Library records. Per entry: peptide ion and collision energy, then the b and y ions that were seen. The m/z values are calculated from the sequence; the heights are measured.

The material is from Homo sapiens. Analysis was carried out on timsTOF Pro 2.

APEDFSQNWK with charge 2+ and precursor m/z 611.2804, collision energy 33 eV
    298.140(550) (b3)
    447.235(999) (y3)
    560.235(421) (b5)
    575.294(478) (y4)
    662.326(309) (y5)
    775.326(369) (b7)
    809.394(498) (y6)
    924.421(650) (y7)
    1053.464(401) (y8)
    1150.516(353) (y9)

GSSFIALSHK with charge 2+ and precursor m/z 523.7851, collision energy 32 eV
    284.172(584) (y2)
    371.204(999) (y3)
    379.161(462) (b4)
    484.288(603) (y4)
    555.325(881) (y5)
    563.282(344) (b6)
    668.409(735) (y6)
    815.477(467) (y7)
    902.509(702) (y8)

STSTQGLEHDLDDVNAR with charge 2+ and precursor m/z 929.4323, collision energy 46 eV
    459.267(382) (y4)
    562.247(476) (b6)
    574.294(611) (y5)
    675.331(370) (b7)
    689.321(564) (y6)
    802.405(494) (y7)
    917.432(999) (y8)
    1054.491(540) (y9)
    1183.534(341) (y10)
    1353.639(405) (y12)

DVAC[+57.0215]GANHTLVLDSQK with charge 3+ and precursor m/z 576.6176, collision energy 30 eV
    345.195(534) (y6^2+)
    477.230(305) (y4)
    520.790(515) (y9^2+)
    577.812(454) (y10^2+)
    590.314(332) (y5)
    613.330(404) (y11^2+)
    641.841(953) (y12^2+)
    689.383(374) (y6)
    721.856(522) (y13^2+)
    757.375(999) (y14^2+)
    802.467(477) (y7)
    903.515(404) (y8)
    1040.573(236) (y9)

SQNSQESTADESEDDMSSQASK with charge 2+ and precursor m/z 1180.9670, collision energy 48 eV
    433.241(91) (y4)
    520.273(999) (y5)
    545.231(767) (b5)
    674.274(706) (b6)
    862.354(706) (b8)
    1048.418(757) (b10)
    1184.474(848) (y11)